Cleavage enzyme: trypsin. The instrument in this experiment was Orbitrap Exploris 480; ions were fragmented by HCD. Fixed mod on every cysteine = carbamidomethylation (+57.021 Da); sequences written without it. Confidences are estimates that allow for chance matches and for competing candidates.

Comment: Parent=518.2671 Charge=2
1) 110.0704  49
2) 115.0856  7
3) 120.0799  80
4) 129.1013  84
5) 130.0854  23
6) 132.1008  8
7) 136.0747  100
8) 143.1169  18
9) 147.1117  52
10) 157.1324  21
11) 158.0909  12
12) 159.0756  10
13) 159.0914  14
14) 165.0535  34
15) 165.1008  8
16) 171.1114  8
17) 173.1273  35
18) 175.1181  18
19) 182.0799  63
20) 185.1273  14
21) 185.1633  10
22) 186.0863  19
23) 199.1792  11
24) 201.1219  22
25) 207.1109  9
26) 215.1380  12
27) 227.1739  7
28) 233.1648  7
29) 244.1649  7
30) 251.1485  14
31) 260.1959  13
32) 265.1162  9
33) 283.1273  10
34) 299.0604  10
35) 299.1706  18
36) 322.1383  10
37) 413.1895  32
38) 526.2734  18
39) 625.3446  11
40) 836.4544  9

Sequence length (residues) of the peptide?
It contains 9 residues.

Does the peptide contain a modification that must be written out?
No, none to report.

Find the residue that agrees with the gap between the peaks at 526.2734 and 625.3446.
Peak-to-peak difference 99.0712; matches valine (V), residue mass 99.0684.

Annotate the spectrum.
110.0704 [imm(H)], 120.0799 [imm(F)], 136.0747 [imm(Y)], 143.1169 [int(VA-CO)], 159.0756 [int(GT)], 171.1114 [int(VA)], 182.0799 [y_1], 251.1485 [int(HL)], 265.1162 [y_2-H2O], 283.1273 [y_2], 322.1383 [y_3-H2O], 413.1895 [b_3], 526.2734 [b_4], 625.3446 [b_5]

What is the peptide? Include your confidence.
FQHLVAGTY
Posterior probability: 99%

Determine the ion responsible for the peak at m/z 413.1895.
mz=413.1895; ion=b_3; description=the first 3 residues (FQH), charge 1+

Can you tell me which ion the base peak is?
Peak m/z 136.0747 -> imm(Y): the immonium ion of tyrosine.

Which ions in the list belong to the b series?
b3, b4 and b5.

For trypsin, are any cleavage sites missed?
No.